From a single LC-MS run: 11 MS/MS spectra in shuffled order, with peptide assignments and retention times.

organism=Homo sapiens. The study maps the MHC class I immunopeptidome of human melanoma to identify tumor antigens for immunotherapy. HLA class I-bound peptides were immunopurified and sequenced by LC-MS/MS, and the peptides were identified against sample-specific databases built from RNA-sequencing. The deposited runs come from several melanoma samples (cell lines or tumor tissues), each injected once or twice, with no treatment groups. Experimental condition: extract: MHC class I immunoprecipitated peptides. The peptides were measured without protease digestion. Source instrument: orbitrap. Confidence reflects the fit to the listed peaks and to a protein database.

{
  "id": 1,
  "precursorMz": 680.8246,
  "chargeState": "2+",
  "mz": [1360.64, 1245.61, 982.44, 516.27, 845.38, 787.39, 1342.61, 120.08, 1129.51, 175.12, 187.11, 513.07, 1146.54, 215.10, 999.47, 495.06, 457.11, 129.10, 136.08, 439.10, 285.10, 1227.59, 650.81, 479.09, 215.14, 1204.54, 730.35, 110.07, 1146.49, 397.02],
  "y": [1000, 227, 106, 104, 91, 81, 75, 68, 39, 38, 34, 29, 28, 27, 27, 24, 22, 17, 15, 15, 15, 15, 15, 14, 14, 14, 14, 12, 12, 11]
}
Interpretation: DVFPDRDHFGR
Match probability: 99%
Peak annotations: 110.07 -> imm H, 120.08 -> imm F, 175.12 -> y(1), 187.11 -> a(2), 215.10 -> b(2), 516.27 -> y(4), 730.35 -> b(6), 787.39 -> y(6), 845.38 -> b(7), 982.44 -> b(8), 999.47 -> y(8), 1129.51 -> b(9), 1146.54 -> y(9), 1227.59 -> y(10)-H2O, 1245.61 -> y(10), 1360.64 -> prec
Retention time: 47.7 min

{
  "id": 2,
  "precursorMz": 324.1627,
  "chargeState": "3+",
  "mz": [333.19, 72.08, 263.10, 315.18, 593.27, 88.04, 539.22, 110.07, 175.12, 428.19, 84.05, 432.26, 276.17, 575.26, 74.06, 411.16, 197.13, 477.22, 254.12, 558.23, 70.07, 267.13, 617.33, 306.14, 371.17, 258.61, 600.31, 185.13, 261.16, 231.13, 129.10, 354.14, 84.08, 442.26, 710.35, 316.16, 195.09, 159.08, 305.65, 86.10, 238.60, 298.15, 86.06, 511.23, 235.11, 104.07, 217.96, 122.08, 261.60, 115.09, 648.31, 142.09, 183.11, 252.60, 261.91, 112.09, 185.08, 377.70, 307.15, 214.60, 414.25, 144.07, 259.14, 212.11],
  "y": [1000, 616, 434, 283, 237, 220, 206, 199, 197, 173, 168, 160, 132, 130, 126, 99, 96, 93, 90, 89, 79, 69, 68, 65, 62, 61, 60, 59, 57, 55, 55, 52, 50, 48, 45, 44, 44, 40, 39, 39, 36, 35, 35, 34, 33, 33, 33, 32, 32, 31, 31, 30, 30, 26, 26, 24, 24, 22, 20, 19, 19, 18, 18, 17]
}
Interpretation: DTHGQVGTR
Match probability: 99%
Peak annotations: 72.08 -> imm V, 74.06 -> imm T, 84.05 -> imm Q-NH3, 88.04 -> a(1), 110.07 -> imm H, 112.09 -> imm R-NH3, 159.08 -> internal GT, 175.12 -> y(1), 195.09 -> internal HG, 259.14 -> y(2)-NH3, 261.60 -> b(5)-NH3++, 276.17 -> y(2), 315.18 -> y(3)-H2O, 316.16 -> y(3)-NH3, 333.19 -> y(3), 354.14 -> b(3), 377.70 -> y(7)++, 411.16 -> b(4), 414.25 -> y(4)-H2O, 432.26 -> y(4), 511.23 -> a(5), 539.22 -> b(5), 600.31 -> y(6)-NH3, 617.33 -> y(6)
Retention time: 12.2 min

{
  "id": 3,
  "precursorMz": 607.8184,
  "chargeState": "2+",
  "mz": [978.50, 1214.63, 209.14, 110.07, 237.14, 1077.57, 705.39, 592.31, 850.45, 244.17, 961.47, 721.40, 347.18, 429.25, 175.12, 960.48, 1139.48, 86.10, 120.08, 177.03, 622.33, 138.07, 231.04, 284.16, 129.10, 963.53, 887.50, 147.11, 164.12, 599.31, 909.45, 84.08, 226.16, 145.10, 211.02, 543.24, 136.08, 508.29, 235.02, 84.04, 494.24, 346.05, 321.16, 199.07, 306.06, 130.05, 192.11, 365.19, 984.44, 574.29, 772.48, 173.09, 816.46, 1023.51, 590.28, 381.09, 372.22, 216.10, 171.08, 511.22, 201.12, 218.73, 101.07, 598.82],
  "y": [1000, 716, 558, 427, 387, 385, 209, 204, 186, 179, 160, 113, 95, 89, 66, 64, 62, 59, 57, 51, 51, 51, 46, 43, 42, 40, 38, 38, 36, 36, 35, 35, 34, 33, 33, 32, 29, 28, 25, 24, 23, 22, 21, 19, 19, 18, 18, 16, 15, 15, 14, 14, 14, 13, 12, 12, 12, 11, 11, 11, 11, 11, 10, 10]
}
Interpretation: HVQEVNGLYR
Match probability: 99%
Peak annotations: 84.04 -> imm E-H2O, 86.10 -> imm L/I, 101.07 -> imm Q, 110.07 -> imm H, 136.08 -> imm Y, 175.12 -> y(1), 209.14 -> a(2), 237.14 -> b(2), 321.16 -> y(2)-NH3, 347.18 -> b(3)-H2O, 365.19 -> b(3), 494.24 -> b(4), 508.29 -> y(4), 598.82 -> prec-H2O++, 599.31 -> prec-NH3++, 622.33 -> y(5), 721.40 -> y(6), 850.45 -> y(7), 960.48 -> y(8)-H2O, 961.47 -> y(8)-NH3, 978.50 -> y(8), 1077.57 -> y(9), 1214.63 -> prec
Retention time: 36.8 min

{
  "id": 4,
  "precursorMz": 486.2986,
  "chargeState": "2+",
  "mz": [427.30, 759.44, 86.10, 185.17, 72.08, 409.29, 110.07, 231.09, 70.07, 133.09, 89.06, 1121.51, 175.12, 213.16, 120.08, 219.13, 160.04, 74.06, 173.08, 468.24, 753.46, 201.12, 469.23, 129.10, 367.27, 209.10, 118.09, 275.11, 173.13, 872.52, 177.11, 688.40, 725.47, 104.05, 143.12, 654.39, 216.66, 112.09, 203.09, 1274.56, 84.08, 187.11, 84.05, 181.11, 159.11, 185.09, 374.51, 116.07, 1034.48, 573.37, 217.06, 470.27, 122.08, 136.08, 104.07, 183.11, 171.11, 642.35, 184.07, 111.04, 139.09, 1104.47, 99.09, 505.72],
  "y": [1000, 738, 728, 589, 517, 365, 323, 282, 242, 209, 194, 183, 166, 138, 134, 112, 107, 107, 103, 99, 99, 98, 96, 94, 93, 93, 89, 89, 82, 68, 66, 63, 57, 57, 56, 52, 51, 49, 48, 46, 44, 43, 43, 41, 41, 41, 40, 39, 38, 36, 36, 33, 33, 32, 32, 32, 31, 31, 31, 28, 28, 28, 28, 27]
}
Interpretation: VIADRVVTV
Match probability: 99%
Peak annotations: 72.08 -> imm V, 74.06 -> imm T, 86.10 -> imm L/I, 112.09 -> imm R-NH3, 118.09 -> y(1), 185.17 -> a(2), 201.12 -> y(2)-H2O, 213.16 -> b(2), 219.13 -> y(2), 470.27 -> internal DRVV, 573.37 -> y(5), 654.39 -> b(6), 688.40 -> y(6), 725.47 -> a(7), 753.46 -> b(7), 759.44 -> y(7), 872.52 -> y(8)
Retention time: 56.0 min

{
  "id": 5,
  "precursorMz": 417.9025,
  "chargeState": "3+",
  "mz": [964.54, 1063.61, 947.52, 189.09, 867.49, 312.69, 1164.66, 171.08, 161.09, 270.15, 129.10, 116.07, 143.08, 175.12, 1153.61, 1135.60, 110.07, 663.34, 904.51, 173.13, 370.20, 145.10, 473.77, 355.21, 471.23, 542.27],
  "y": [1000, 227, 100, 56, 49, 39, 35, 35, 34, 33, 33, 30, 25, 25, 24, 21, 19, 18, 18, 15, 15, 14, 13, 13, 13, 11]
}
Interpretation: STVPKDRVHGR
Match probability: 99%
Peak annotations: 110.07 -> imm H, 161.09 -> a(2), 171.08 -> b(2)-H2O, 175.12 -> y(1), 189.09 -> b(2), 270.15 -> b(3)-H2O, 312.69 -> y(5)++, 355.21 -> y(9)+++, 370.20 -> y(6)++, 473.77 -> y(8)-H2O++, 867.49 -> y(7), 947.52 -> y(8)-NH3, 964.54 -> y(8), 1063.61 -> y(9), 1164.66 -> y(10)
Retention time: 14.3 min

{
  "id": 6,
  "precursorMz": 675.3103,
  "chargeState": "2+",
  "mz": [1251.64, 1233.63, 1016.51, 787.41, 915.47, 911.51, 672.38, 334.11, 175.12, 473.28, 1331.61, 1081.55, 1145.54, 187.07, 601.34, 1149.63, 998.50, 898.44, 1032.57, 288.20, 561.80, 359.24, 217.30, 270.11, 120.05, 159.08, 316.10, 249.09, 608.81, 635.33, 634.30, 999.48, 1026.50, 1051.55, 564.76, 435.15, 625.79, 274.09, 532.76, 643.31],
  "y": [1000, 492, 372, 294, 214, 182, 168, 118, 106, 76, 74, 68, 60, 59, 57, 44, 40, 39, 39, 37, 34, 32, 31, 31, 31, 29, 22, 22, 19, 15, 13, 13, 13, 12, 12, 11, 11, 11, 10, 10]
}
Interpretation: DAM(+15.99)TQDAQNALR
Match probability: 99%
Peak annotations: 159.08 -> a(2), 175.12 -> y(1), 187.07 -> b(2), 249.09 -> internal M(+15.99)T, 270.11 -> b(3)-CH4SO, 288.20 -> y(2), 316.10 -> b(3)-H2O, 334.11 -> b(3), 359.24 -> y(3), 435.15 -> b(4), 473.28 -> y(4), 601.34 -> y(5), 643.31 -> prec-CH4SO++, 672.38 -> y(6), 787.41 -> y(7), 898.44 -> y(8)-NH3, 915.47 -> y(8), 998.50 -> y(9)-H2O, 999.48 -> y(9)-NH3, 1016.51 -> y(9), 1145.54 -> y(10)-H2O
Retention time: 35.7 min

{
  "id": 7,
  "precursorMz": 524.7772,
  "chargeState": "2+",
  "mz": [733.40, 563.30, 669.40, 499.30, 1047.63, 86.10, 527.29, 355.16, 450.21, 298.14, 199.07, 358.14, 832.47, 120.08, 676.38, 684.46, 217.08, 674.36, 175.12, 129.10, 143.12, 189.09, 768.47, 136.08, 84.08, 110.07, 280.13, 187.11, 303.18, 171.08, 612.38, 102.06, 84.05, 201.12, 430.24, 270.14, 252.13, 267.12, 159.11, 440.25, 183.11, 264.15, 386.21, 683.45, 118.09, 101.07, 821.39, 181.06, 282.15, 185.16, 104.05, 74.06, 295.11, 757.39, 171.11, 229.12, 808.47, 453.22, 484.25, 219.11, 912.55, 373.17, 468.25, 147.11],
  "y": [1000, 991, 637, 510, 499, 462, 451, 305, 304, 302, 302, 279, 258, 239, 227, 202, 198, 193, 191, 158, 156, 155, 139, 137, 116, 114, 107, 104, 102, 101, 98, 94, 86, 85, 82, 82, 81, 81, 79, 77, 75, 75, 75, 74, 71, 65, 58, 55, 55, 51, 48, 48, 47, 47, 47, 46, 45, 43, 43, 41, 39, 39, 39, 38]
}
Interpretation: ESVGILM(+15.99)QR
Match probability: 99%
Peak annotations: 84.05 -> imm E-H2O, 86.10 -> imm L/I, 101.07 -> imm Q, 102.06 -> a(1), 104.05 -> imm M, 143.12 -> internal GI-CO, 159.11 -> internal SV-CO, 171.11 -> internal GI, 175.12 -> y(1), 187.11 -> internal SV, 189.09 -> a(2), 199.07 -> b(2)-H2O, 217.08 -> b(2), 282.15 -> y(4)++, 298.14 -> b(3)-H2O, 303.18 -> y(2), 355.16 -> b(4)-H2O, 373.17 -> b(4), 386.21 -> y(3)-CH4SO, 450.21 -> y(3), 468.25 -> b(5)-H2O, 499.30 -> y(4)-CH4SO, 563.30 -> y(4), 612.38 -> y(5)-CH4SO, 669.40 -> y(6)-CH4SO, 676.38 -> y(5), 733.40 -> y(6), 768.47 -> y(7)-CH4SO, 832.47 -> y(7)
Retention time: 49.1 min

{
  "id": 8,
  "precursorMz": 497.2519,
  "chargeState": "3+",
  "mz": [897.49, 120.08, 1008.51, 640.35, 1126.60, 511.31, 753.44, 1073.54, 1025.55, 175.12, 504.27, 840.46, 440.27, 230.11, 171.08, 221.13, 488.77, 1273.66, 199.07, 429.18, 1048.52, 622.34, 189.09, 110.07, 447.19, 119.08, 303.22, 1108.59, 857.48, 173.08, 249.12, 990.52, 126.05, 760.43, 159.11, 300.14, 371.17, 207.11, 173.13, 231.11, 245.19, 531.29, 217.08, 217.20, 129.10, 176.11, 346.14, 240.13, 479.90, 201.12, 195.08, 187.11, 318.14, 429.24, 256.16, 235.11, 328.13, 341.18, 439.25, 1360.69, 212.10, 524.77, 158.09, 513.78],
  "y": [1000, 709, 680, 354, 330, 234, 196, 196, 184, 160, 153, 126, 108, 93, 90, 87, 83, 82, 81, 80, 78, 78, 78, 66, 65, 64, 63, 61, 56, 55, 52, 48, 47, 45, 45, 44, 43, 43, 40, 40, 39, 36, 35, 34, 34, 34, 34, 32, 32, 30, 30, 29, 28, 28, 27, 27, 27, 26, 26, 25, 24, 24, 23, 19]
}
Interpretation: ESFTQGSIEAHKR
Match probability: 99%
Peak annotations: 110.07 -> imm H, 120.08 -> imm F, 158.09 -> y(1)-NH3, 173.13 -> internal SI-CO, 175.12 -> y(1), 189.09 -> a(2), 199.07 -> b(2)-H2O, 201.12 -> internal SI, 212.10 -> internal TQ-H2O, 217.08 -> b(2), 221.13 -> internal FT-CO, 230.11 -> internal TQ, 231.11 -> internal FT-H2O, 249.12 -> internal FT, 256.16 -> y(4)++, 303.22 -> y(2), 346.14 -> b(3)-H2O, 447.19 -> b(4)-H2O, 504.27 -> y(9)-H2O++, 511.31 -> y(4), 622.34 -> y(5)-H2O, 640.35 -> y(5), 753.44 -> y(6), 840.46 -> y(7), 897.49 -> y(8), 1008.51 -> y(9)-NH3, 1025.55 -> y(9), 1108.59 -> y(10)-H2O, 1126.60 -> y(10), 1273.66 -> y(11), 1360.69 -> y(12)
Retention time: 30.4 min

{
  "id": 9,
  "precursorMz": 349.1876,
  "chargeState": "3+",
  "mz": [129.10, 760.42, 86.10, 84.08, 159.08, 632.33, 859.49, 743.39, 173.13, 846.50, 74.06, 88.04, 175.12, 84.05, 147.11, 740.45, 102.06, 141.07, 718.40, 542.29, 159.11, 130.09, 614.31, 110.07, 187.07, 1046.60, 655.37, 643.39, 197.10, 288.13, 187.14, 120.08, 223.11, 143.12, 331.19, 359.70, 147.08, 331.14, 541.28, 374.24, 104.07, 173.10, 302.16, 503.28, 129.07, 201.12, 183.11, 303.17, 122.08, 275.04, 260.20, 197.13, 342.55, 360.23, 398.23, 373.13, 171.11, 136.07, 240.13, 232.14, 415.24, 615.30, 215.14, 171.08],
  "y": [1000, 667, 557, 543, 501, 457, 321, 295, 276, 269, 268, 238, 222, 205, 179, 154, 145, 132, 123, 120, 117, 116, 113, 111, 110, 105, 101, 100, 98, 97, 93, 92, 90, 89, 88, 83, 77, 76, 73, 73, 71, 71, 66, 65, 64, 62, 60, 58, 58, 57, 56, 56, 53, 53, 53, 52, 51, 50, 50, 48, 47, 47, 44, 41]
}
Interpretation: DAVKEENLK
Match probability: 90%
Peak annotations: 74.06 -> y(1)++, 84.05 -> imm E-H2O, 84.08 -> imm K-NH3, 86.10 -> imm L/I, 88.04 -> a(1), 102.06 -> imm E, 129.10 -> y(1)-H2O, 130.09 -> y(1)-NH3, 143.12 -> internal AV-CO, 147.11 -> y(1), 159.08 -> a(2), 171.11 -> internal AV, 187.07 -> b(2), 260.20 -> y(2), 373.13 -> internal EEN, 374.24 -> y(3), 503.28 -> y(4), 614.31 -> y(5)-H2O, 615.30 -> y(5)-NH3, 632.33 -> y(5), 743.39 -> y(6)-NH3, 760.42 -> y(6), 859.49 -> y(7)
Retention time: 23.4 min

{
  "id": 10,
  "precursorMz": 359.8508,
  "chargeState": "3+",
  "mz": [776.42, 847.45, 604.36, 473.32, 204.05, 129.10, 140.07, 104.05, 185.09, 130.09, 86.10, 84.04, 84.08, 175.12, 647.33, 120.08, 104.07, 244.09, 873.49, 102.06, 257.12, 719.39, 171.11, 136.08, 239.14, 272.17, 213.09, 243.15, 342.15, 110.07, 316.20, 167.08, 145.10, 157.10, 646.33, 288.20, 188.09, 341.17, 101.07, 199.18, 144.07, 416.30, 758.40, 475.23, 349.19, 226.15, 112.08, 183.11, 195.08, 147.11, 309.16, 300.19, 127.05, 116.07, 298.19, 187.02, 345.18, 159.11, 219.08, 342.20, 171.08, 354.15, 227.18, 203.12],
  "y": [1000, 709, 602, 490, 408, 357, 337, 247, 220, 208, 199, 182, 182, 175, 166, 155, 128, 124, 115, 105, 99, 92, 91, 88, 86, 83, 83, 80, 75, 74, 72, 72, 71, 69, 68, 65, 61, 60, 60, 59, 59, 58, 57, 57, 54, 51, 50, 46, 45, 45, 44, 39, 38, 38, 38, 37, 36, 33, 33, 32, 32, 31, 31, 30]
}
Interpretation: ETAGDMGKLR
Match probability: 99%
Peak annotations: 84.04 -> imm E-H2O, 84.08 -> imm K-NH3, 86.10 -> imm L/I, 102.06 -> a(1), 104.05 -> imm M, 175.12 -> y(1), 213.09 -> b(2)-H2O, 244.09 -> internal AGD, 288.20 -> y(2), 416.30 -> y(3), 473.32 -> y(4), 604.36 -> y(5), 719.39 -> y(6), 758.40 -> y(7)-H2O, 776.42 -> y(7), 847.45 -> y(8)
Retention time: 30.4 min

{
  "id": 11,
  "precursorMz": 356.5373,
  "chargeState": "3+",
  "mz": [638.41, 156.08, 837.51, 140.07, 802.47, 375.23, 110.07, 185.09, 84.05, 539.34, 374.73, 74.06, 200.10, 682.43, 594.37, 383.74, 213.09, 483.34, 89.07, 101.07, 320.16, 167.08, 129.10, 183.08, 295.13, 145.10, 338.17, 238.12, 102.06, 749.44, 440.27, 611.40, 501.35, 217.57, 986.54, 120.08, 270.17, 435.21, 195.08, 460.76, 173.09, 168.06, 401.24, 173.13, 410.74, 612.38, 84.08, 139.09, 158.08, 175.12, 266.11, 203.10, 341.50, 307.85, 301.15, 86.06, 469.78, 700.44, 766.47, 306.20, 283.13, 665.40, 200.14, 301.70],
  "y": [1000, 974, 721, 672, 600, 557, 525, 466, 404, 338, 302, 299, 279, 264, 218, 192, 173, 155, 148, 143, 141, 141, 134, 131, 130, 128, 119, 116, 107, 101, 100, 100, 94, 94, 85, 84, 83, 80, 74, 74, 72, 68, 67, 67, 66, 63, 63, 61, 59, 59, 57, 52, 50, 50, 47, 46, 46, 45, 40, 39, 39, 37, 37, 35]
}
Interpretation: ETAQVVRKH
Match probability: 99%
Peak annotations: 84.05 -> imm E-H2O, 84.08 -> imm K-NH3, 101.07 -> imm Q, 102.06 -> a(1), 110.07 -> imm H, 145.10 -> internal TA-CO, 156.08 -> y(1), 173.09 -> internal TA, 200.10 -> internal AQ, 203.10 -> a(2), 213.09 -> b(2)-H2O, 270.17 -> y(4)++, 301.15 -> internal TAQ, 375.23 -> y(6)-NH3++, 383.74 -> y(6)++, 410.74 -> y(7)-NH3++, 440.27 -> y(3), 469.78 -> y(8)++, 483.34 -> internal VVRK, 539.34 -> y(4), 638.41 -> y(5), 749.44 -> y(6)-NH3, 766.47 -> y(6), 837.51 -> y(7)
Retention time: 14.0 min